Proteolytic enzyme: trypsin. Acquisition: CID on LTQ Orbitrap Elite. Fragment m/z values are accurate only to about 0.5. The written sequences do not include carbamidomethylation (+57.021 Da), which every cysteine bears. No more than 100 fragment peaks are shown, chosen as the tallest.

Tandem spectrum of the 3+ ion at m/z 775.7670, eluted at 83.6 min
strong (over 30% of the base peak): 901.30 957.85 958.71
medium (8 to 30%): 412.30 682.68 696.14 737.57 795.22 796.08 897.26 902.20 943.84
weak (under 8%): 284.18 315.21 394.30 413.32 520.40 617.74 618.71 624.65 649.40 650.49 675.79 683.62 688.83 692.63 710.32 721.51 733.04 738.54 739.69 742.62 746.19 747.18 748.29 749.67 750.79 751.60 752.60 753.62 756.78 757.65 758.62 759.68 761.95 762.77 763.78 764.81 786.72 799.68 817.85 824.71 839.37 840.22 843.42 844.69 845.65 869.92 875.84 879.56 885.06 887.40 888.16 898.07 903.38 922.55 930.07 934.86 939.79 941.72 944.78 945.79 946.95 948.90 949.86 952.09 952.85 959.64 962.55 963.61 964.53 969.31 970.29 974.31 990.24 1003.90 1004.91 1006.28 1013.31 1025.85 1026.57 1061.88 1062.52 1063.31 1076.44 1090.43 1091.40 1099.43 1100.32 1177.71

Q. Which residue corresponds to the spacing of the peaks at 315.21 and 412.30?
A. A difference of 97.09 is observed; it matches proline (P), residue mass 97.05.

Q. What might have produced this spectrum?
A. YRAEELAEERILDVLIPPAK (firm, 99%)

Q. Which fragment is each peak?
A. 315.21 -> y3; 412.30 -> y4; 682.68 -> y12^2+; 962.55 -> b8; 624.65 -> b10^2+; 795.22 -> b13^2+; 844.69 -> b14^2+; 901.30 -> b15^2+; 957.85 -> b16^2+; 1090.43 -> b19^2+; 394.30 -> y4-18; 737.57 -> y7 or b12^2+; 413.32 -> y4 M+1; 963.61 -> b8 M+1